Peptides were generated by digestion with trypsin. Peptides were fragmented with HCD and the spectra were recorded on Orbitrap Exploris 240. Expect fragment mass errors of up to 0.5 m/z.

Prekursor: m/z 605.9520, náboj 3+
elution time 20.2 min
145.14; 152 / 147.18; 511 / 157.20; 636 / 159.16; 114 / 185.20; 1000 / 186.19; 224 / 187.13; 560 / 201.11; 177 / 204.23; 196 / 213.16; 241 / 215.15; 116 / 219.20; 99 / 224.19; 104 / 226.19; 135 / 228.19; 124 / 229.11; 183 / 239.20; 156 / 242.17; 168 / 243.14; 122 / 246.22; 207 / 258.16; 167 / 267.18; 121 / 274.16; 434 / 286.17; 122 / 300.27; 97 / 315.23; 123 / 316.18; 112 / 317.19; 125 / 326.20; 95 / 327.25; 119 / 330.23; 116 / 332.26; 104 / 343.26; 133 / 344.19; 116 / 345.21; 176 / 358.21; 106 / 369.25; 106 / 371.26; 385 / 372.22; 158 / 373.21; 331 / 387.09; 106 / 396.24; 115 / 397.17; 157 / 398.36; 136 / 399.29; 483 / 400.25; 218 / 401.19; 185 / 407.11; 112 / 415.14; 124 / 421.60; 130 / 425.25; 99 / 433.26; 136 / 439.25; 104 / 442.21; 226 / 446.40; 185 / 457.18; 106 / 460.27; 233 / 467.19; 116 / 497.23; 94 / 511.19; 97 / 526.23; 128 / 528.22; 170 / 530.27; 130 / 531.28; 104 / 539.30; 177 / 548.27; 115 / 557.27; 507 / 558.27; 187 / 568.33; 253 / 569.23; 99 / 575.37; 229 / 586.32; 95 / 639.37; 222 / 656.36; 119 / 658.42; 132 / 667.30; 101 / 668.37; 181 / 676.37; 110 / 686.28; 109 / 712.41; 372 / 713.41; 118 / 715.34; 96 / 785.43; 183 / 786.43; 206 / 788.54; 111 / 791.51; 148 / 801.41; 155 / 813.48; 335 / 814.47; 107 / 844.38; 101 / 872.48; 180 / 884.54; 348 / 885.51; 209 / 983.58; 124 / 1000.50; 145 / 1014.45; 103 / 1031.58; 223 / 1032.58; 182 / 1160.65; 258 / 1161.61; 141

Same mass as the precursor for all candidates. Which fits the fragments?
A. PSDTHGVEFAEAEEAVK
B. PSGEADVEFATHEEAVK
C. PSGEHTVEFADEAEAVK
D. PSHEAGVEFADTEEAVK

Option B. Per candidate, the matched b and y ions number 13 for A, 20 for B, 11 for C and 13 for D.

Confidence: near certain, 99%
Ions assigned:
| m/z | ion |
|---|---|
| 147.18 | y1 |
| 246.22 | y2 |
| 317.19 | y3 |
| 446.40 | y4 |
| 575.37 | y5 |
| 712.41 | y6 |
| 813.48 | y7 |
| 884.54 | y8 |
| 1031.58 | y9 |
| 1160.65 | y10 |
| 185.20 | b2 |
| 242.17 | b3 |
| 371.26 | b4 |
| 442.21 | b5 |
| 557.27 | b6 |
| 656.36 | b7 |
| 785.43 | b8 |
| 228.19 | y2-H2O |
| 300.27 | y3-NH3 |
| 539.30 | b6-H2O |
| 157.20 | a2 |
| 343.26 | a4 |
| 558.27 | b6 M+1 |
| 713.41 | y6 M+1 |
| 814.47 | y7 M+1 |
| 885.51 | y8 M+1 |
| 1032.58 | y9 M+1 |
| 1161.61 | y10 M+1 |